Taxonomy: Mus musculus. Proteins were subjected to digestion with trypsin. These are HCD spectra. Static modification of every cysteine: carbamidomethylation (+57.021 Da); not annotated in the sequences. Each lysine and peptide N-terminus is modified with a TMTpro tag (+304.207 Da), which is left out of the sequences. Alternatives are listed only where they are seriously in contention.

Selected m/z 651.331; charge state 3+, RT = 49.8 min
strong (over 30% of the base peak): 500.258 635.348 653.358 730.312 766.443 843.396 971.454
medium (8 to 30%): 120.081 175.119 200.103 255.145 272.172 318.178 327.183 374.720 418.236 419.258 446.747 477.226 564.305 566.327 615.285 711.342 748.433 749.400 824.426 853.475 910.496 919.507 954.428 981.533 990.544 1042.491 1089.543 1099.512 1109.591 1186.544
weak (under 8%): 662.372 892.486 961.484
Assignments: y1+ +R at 175.119; y2+ +P at 272.172; y4+ +NN at 500.258; y5+ +D at 615.285; y6+ +D at 730.312; y7+ +I at 843.396; y8+ +Q at 971.454; y9+ +A at 1042.491; y10+ +G at 1099.512; y11+ +S at 1186.544; b1+ +N at 419.258; b2+ +F at 566.327; b3+ +S at 653.358; b4+ +L at 766.443; b5+ +S at 853.475; b6+ +G at 910.496; b7+ +A at 981.533; b8+ +Q at 1109.591; y2-NH3+ at 255.145; y8-NH3+ at 954.428; y8-H2O++ at 477.226; b3-H2O+ at 635.348; b4-H2O+ at 748.433; b6-H2O+ at 892.486; internal AQ at 200.103; Imm-F at 120.081
Match: NFSLSGAQIDDNNPR
Match confidence: 99%
Mods: only the fixed ones
Calculated mass: 1950.9720 Da
Matched intensity: 78%
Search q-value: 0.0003
Source protein: Dihydropyrimidinase-related protein 1 (Crmp1, P97427)
Location: 538-552
Protein's organism: Mus musculus
Cleavage: one end was not made by the enzyme
Residues the ladder does not order: none